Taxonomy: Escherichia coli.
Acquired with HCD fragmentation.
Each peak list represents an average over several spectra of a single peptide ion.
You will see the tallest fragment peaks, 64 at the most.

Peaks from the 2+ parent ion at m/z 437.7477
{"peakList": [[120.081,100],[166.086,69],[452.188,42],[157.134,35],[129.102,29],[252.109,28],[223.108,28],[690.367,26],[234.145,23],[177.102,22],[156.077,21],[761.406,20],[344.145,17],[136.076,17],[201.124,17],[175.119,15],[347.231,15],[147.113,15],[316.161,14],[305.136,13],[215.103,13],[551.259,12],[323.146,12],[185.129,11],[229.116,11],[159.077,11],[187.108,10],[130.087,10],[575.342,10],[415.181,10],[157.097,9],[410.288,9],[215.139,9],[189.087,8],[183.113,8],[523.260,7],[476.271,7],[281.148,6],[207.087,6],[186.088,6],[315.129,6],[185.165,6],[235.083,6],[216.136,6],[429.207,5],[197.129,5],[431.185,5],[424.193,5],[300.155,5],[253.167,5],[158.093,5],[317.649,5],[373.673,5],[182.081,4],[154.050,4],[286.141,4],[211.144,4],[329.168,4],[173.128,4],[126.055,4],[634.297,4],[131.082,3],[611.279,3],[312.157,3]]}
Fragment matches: y1-H2O 129.10; y1-NH3 130.09; y1 147.11; a2 157.13; b2 185.13; y2-H2O 216.14; y2 234.15; int. ADV 286.14; b3 300.16; int. DVE 344.15; y3 347.23; int. ADVE 415.18; y4 476.27; y5 575.34; y6 690.37; y7 761.41
Suggested sequence: LADVELSK (0.99)
Chemical formula: C38H67N9O14
Calculated mass: 873.4807 Da
Explained intensity: 28%
Taxon: Escherichia coli